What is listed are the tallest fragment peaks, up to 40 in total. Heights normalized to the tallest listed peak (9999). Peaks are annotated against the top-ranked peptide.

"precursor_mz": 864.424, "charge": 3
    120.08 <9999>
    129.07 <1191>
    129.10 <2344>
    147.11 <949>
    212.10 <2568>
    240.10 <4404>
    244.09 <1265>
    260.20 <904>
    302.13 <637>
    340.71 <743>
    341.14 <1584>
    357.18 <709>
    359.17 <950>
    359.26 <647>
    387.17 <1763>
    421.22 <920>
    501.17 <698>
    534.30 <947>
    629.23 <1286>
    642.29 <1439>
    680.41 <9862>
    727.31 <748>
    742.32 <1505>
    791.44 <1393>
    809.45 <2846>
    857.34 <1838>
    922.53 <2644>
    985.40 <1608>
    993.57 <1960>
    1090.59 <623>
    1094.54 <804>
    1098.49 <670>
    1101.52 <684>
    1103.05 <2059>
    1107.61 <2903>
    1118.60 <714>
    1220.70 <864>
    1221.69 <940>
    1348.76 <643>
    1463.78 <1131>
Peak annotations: 120.08 -> immonium F, 129.10 -> y1-H2O, 147.11 -> y1, 212.10 -> a2, 240.10 -> b2, 244.09 -> int(NE), 260.20 -> y2, 340.71 -> y6^2+, 341.14 -> int(PNE), 357.18 -> int(QLD), 359.17 -> a3, 359.26 -> y3, 387.17 -> b3, 421.22 -> int(PSHV), 501.17 -> int(PNEC[Carbamidomethyl]), 534.30 -> int(PSHVL), 629.23 -> int(PNEC[Carbamidomethyl]Q), 680.41 -> y6, 727.31 -> b6, 742.32 -> int(PNEC[Carbamidomethyl]QL), 791.44 -> y7-H2O, 809.45 -> y7, 922.53 -> y8, 993.57 -> y9, 1090.59 -> y10-NH3, 1094.54 -> y19-NH3^2+, 1103.05 -> y19^2+, 1107.61 -> y10, 1220.70 -> y11, 1348.76 -> y12, 1463.78 -> y13
Sequence: [Gln->pyro-Glu]-QQFPNEC[Carbamidomethyl]QLDQLNALEPSHVLK
Confidence in the match: 99%
Other possibilities: n/a
Mods: cyclisation to pyroglutamate on the N-terminus and carbamidomethylation on C7
Chemical formula: C113H175N31O37S
Monoisotopic mass: 2590.2486 Da
Cleavages seen: 14 of 21
Residues whose order the peaks leave open: Q1-Q2, P4-E6, C7-L9, P17-H19

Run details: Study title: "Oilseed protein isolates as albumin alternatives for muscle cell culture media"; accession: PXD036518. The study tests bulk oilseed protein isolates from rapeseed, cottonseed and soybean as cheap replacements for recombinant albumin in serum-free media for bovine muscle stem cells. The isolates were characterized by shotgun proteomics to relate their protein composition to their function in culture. Recorded for this sample: organism: Brassica napus; material: rapeseed protein isolate; extract: alkaline extraction, acid precipitation, soluble at pH 7.2, ultrafiltration 3 kDa. Digestion protease: trypsin. Data were collected with HCD fragmentation on Orbitrap Exploris 480.